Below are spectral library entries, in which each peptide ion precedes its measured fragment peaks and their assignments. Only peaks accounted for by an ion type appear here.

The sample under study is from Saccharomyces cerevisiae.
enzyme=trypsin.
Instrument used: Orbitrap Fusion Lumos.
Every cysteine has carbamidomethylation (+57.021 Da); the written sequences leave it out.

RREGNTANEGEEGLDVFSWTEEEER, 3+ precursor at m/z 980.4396
175.119 | 20 <y1+>
296.186 | 15 <b2-NH3+>
304.162 | 16 <y2+>
433.205 | 6 <y3+>
514.748 | 15 <b9++>
562.248 | 7 <y4+>
607.780 | 14 <b11++>
672.301 | 21 <b12++>
757.354 | 6 <b14++>
792.338 | 9 <y6+>
806.355 | 14 <b15-NH3++>
814.868 | 100 <b15++>
864.403 | 7 <b16++>
937.936 | 7 <b17++>
974.438 | 23 <prec-H2O+++>
974.770 | 49 <prec-NH3+++>
978.418 | 9 <y7+>
1065.450 | 18 <y8+>
1189.538 | 8 <b21++>
1212.518 | 23 <y9+>
1254.059 | 7 <b22++>
1311.587 | 46 <y10+>
1318.580 | 24 <b23++>
1383.101 | 12 <b24++>
1426.613 | 10 <y11+>
1596.719 | 11 <y13+>
1725.763 | 6 <y14+>
1911.829 | 6 <y16+>
Probability correct: 99%

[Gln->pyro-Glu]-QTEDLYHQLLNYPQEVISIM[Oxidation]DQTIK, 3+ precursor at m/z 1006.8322
355.161 | 64 <internal PQE>
454.229 | 26 <internal PQEV>
751.361 | 23 <y6+>
759.397 | 24 <y13++>
759.899 | 27 <y13++ iso1>
800.449 | 13 <y7-CH4SO+>
864.449 | 18 <y7+>
870.363 | 18 <b7+>
887.483 | 21 <y8-CH4SO+>
951.481 | 65 <y8+>
998.421 | 40 <b8+>
1000.567 | 25 <y9-CH4SO+>
1064.565 | 61 <y9+>
1111.505 | 45 <b9+>
1112.508 | 47 <b9+ iso1>
1163.634 | 19 <y10+>
1164.637 | 21 <y10+ iso1>
1224.589 | 38 <b10+>
1292.677 | 21 <y11+>
1293.684 | 31 <y11+ iso1>
1338.632 | 73 <b11+>
1473.701 | 13 <a12+>
1474.704 | 16 <a12+ iso1>
1501.696 | 82 <b12+>
1502.698 | 100 <b12+ iso1>
1517.787 | 17 <y13+>
1518.792 | 23 <y13+ iso1>
Probability correct: 99%

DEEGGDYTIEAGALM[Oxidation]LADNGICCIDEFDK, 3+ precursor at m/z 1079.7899
217.082 | 24 <a2+>
245.077 | 34 <b2+>
261.127 | 13 <internal LM[Oxidation]>
262.140 | 25 <y2+>
332.164 | 6 <internal ALM[Oxidation]>
359.120 | 10 <internal EGGD>
374.119 | 17 <b3+>
389.185 | 8 <internal GALM[Oxidation]>
409.208 | 34 <y3+>
470.152 | 9 <b5-H2O+>
488.162 | 6 <b5+>
520.240 | 8 <y4-H2O+>
538.251 | 25 <y4+>
543.715 | 8 <y8++>
549.180 | 9 <internal CCID>
585.179 | 11 <b6-H2O+>
603.189 | 18 <b6+>
653.278 | 62 <y5+>
748.242 | 7 <b7-H2O+>
766.252 | 16 <b7+>
766.361 | 19 <y6+>
849.289 | 20 <b8-H2O+>
867.300 | 18 <b8+>
926.392 | 33 <y7+>
962.373 | 20 <b9-H2O+>
980.384 | 12 <b9+>
1069.397 | 11 <y8-NH3+>
1086.422 | 100 <y8+>
1091.416 | 9 <b10-H2O+>
1109.426 | 11 <b10+>
1162.454 | 6 <b11-H2O+>
1180.464 | 9 <b11+>
1199.506 | 15 <y9+>
1237.484 | 9 <b12+>
1256.527 | 52 <y10+>
1290.511 | 13 <b13-H2O+>
1308.521 | 23 <b13+>
1370.570 | 33 <y11+>
1421.605 | 8 <b14+>
1468.574 | 13 <y12-NH3+>
1485.597 | 54 <y12+>
1539.610 | 14 <y13-NH3+>
1556.634 | 41 <y13+>
1669.718 | 22 <y14+>
1816.753 | 7 <y15+>
Probability correct: 99%

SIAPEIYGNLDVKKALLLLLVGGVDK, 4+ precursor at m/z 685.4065
173.128 | 100 <a2+>
199.108 | 7 <internal PE-CO>
201.123 | 58 <b2+>
227.103 | 22 <internal PE>
272.160 | 17 <b3+>
298.140 | 16 <internal APE>
340.187 | 17 <internal PEI>
411.224 | 6 <internal IAPE>
418.229 | 8 <y4+>
475.251 | 46 <y5+>
574.319 | 48 <y6+>
687.403 | 44 <y7+>
800.487 | 30 <y8+>
823.155 | 35 <y23+++>
823.489 | 66 <y23+++ iso1>
846.834 | 33 <y24+++>
913.570 | 17 <y9+>
983.105 | 19 <y19++>
1026.654 | 13 <y10+>
1064.638 | 32 <y20++>
1121.180 | 24 <y21++>
1139.737 | 7 <y11+>
1185.702 | 8 <y22++>
1210.774 | 9 <y12+>
Probability correct: 99%

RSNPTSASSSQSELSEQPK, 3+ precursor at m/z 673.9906
216.098 | 11 <internal SQ>
244.166 | 54 <y2+>
278.645 | 9 <b5++>
313.156 | 17 <b6-H2O++>
348.675 | 32 <b7-H2O++>
358.183 | 27 <b3+>
372.224 | 15 <y3+>
392.190 | 14 <b8-H2O++>
401.196 | 28 <b8++>
435.707 | 13 <b9-H2O++>
479.223 | 23 <b10-H2O++>
501.267 | 19 <y4+>
514.256 | 12 <y9-H2O++>
556.284 | 21 <b5+>
586.768 | 19 <b12-H2O++>
588.299 | 88 <y5+>
595.773 | 32 <b12++>
625.306 | 22 <b6-H2O+>
643.316 | 33 <b6+>
651.289 | 17 <b13-H2O++>
701.383 | 53 <y6+>
707.832 | 15 <b14-H2O++>
714.354 | 53 <b7+>
751.349 | 11 <b15-H2O++>
801.385 | 38 <b8+>
812.415 | 11 <y7-H2O+>
830.425 | 32 <y7+>
870.406 | 14 <b9-H2O+>
888.417 | 32 <b9+>
917.458 | 100 <y8+>
975.449 | 32 <b10+>
1027.507 | 13 <y9-H2O+>
1028.491 | 21 <y9-NH3+>
1045.518 | 35 <y9+>
1103.510 | 17 <b11+>
1132.548 | 18 <y10+>
1319.579 | 20 <b13+>
Probability correct: 99%